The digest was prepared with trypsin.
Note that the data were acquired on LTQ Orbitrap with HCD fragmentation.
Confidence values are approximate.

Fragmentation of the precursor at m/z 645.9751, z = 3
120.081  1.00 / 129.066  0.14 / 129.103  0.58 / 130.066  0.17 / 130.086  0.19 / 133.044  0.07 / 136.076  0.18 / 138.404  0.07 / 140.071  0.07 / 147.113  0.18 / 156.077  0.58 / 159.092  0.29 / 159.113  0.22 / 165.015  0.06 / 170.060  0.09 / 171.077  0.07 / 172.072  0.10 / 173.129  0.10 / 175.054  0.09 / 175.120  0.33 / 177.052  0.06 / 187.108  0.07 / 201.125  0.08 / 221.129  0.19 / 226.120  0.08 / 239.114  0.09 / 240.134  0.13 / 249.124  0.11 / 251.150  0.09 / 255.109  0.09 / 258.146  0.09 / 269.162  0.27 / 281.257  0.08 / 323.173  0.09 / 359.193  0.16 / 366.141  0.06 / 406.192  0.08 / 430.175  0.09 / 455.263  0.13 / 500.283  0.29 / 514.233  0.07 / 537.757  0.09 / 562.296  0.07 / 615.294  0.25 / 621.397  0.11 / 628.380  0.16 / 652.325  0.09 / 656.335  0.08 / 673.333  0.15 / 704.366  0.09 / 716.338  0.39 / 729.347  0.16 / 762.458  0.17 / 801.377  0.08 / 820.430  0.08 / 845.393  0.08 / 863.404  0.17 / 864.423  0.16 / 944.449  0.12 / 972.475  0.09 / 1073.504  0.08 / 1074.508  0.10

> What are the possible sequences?
KETWQQGNTFTC(+57.02)SVLH (prob. 99%)

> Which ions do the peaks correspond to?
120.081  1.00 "imm. F" / 129.066  0.14 "none" / 129.103  0.58 "none" / 130.066  0.17 "none" / 130.086  0.19 "none" / 133.044  0.07 "imm. C(cam)" / 136.076  0.18 "none" / 138.404  0.07 "none" / 140.071  0.07 "none" / 147.113  0.18 "none" / 156.077  0.58 "y1" / 159.092  0.29 "imm. W" / 159.113  0.22 "none" / 165.015  0.06 "none" / 170.060  0.09 "none" / 171.077  0.07 "none" / 172.072  0.10 "none" / 173.129  0.10 "none" / 175.054  0.09 "none" / 175.120  0.33 "none" / 177.052  0.06 "none" / 187.108  0.07 "none" / 201.125  0.08 "none" / 221.129  0.19 "none" / 226.120  0.08 "none" / 239.114  0.09 "none" / 240.134  0.13 "b2-H2O" / 249.124  0.11 "none" / 251.150  0.09 "y2-H2O" / 255.109  0.09 "none" / 258.146  0.09 "b2" / 269.162  0.27 "y2" / 281.257  0.08 "none" / 323.173  0.09 "none" / 359.193  0.16 "b3" / 366.141  0.06 "none" / 406.192  0.08 "none" / 430.175  0.09 "none" / 455.263  0.13 "y4" / 500.283  0.29 "none" / 514.233  0.07 "none" / 537.757  0.09 "none" / 562.296  0.07 "none" / 615.294  0.25 "y5" / 621.397  0.11 "none" / 628.380  0.16 "none" / 652.325  0.09 "none" / 656.335  0.08 "none" / 673.333  0.15 "b5" / 704.366  0.09 "none" / 716.338  0.39 "y6" / 729.347  0.16 "none" / 762.458  0.17 "none" / 801.377  0.08 "none" / 820.430  0.08 "none" / 845.393  0.08 "y7-H2O" / 863.404  0.17 "y7" / 864.423  0.16 "none" / 944.449  0.12 "none" / 972.475  0.09 "none" / 1073.504  0.08 "b9" / 1074.508  0.10 "b9 isotope"